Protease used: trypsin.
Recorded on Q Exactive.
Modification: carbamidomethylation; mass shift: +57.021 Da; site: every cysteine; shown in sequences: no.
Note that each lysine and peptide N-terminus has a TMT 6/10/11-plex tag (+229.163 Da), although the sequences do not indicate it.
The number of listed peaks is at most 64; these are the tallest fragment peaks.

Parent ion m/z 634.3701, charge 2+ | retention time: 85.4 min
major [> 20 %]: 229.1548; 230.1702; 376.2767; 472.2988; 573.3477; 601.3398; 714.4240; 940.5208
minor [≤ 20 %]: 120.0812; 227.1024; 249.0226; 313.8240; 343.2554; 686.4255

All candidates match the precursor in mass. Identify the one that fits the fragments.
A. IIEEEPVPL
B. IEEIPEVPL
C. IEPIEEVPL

B = IEEIPEVPL.

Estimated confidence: 99%
Interpreted peaks: 227.1024 int PE, 229.1548 y2, 230.1702 cleaved tag, 343.2554 b1, 472.2988 b2, 573.3477 a3, 601.3398 b3, 686.4255 a4, 714.4240 b4, 940.5208 b6